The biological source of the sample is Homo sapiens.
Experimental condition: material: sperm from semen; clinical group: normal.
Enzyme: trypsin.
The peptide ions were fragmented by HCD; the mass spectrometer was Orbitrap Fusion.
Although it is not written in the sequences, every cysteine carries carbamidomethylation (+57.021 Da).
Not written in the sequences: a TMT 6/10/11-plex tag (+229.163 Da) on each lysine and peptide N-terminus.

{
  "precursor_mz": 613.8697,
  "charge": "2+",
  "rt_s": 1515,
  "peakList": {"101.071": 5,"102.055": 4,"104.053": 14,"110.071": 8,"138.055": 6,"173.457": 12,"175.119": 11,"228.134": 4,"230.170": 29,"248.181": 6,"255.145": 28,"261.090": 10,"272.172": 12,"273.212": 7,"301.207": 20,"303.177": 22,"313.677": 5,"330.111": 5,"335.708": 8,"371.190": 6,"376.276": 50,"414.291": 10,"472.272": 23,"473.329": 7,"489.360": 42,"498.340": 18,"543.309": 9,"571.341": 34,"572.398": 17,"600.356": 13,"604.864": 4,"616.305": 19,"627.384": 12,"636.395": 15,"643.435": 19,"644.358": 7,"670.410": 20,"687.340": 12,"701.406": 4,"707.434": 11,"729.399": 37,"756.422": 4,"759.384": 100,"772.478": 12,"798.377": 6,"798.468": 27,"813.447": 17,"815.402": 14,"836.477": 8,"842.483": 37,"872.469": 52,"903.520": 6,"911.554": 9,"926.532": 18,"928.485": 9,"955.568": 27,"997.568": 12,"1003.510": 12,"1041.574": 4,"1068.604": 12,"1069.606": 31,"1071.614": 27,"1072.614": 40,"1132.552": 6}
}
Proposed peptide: AIGEELLPR
Estimated confidence: near certain
Mods: only the fixed ones
Precursor error: +1.2 ppm
Intensity explained: 29%
Backbone bonds with an ion: 8 of 8
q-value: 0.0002
Protein match: Huntingtin-interacting protein 1 (HIP1, O00291)
Measured neutral mass: 1225.725 Da
Peak labels:
mz,ion
175.12,y1 +R
272.17,y2 +P
498.34,y4 +LL
627.38,y5 +E
756.42,y6 +E
813.45,y7 +G
926.53,y8 +I
301.21,b1 +A
414.29,b2 +I
600.36,b4 +GE
729.40,b5 +E
842.48,b6 +L
955.57,b7 +L
255.15,y2-NH3
273.21,a1
701.41,a5
604.86,prec-H2O²⁺
102.06,immonium E
230.17,cleaved tag